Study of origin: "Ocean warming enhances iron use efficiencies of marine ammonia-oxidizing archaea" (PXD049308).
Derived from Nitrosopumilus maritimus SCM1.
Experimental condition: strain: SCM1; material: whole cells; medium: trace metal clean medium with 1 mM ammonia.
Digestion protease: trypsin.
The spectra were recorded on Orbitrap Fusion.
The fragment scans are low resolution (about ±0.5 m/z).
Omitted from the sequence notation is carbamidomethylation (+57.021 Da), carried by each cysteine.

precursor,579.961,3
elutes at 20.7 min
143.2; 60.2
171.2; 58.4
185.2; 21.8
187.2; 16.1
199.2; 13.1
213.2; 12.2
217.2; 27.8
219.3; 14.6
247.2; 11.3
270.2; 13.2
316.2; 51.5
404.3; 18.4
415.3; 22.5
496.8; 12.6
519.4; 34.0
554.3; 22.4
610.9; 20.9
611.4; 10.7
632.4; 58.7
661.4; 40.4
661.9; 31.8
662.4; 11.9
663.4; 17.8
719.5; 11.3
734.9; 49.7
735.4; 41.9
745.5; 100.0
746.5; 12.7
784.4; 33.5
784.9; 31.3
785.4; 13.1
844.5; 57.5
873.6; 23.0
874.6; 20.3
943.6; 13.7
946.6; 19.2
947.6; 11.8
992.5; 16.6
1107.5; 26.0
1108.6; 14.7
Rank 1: AVVFTIDGTDKTDAER - fairly confident, 90%
Mods: none; Share of listed intensity explained: 35%; Cleavages seen: 7 of 15; Protein: Short-chain dehydrogenase/reductase SDR (Nmar_1043, A9A3K7); Position in protein: 354-369; Taxon: Nitrosopumilus maritimus; Precursor neutral mass: 1736.861 Da
Annotation: 143.2 (a2); 171.2 (b2); 270.2 (b3); 496.8 (y9 2+); 554.3 (y10 2+); 610.9 (y11 2+); 661.4 (y12 2+); 719.5 (y6); 734.9 (y13 2+); 784.4 (y14 2+); 992.5 (y9); 1107.5 (y10); 1108.6 (y10 M+1)